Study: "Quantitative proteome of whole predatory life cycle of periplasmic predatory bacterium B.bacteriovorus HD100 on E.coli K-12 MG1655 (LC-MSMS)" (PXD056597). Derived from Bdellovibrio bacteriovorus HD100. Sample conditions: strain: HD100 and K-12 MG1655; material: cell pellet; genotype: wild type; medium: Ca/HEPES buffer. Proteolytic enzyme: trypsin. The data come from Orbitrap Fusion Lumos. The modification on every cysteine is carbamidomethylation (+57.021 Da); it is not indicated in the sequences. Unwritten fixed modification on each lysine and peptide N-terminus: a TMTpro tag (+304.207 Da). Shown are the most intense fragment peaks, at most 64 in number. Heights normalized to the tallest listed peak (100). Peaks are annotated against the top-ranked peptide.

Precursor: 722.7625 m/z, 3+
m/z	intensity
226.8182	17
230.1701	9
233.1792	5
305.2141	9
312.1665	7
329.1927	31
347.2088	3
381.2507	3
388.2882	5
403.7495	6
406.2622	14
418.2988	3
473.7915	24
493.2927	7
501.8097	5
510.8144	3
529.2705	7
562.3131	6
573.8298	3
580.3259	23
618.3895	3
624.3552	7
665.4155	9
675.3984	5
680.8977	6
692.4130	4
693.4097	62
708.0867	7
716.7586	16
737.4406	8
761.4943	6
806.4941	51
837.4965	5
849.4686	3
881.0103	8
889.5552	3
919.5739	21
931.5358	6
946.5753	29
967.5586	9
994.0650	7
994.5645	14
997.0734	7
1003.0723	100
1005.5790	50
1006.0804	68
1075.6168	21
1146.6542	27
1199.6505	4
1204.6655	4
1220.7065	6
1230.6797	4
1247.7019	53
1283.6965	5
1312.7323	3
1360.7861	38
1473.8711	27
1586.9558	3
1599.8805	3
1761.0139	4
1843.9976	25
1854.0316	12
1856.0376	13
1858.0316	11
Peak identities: y3 +PGR at 329.19, y4 +K at 761.49, y4²⁺ at 381.25, y5 +Q at 889.56, y6 +G at 946.58, y6²⁺ at 473.79, y7 +E at 1075.62, y8 +A at 1146.65, y8²⁺ at 573.83, y9 +T at 1247.70, y9²⁺ at 624.36, y10 +I at 1360.79, y10²⁺ at 680.90, y11 +I at 1473.87, y11²⁺ at 737.44, y12 +I at 1586.96, y13²⁺ +S at 837.50, y14 +S at 1761.01, y14²⁺ at 881.01, b1 +T at 406.26, b2 +S at 493.29, b3 +S at 580.33, b4 +I at 693.41, b5 +I at 806.49, b6 +I at 919.57, b9 +TAE at 1220.71, y3-NH3 at 312.17, y9-NH3 at 1230.68, b3-H2O at 562.31, b4-H2O at 675.40, a4 at 665.42, precursor-H2O³⁺ at 716.76, int(GQK) at 618.39, intact tag at 305.21
First choice: TSSIIITAEGQKPGR (likely, 65%); or TSSILITAEGQKPGR (long shot, 35%)
The sequence fits with Ile and with Leu.
Observed mass: 2165.266 Da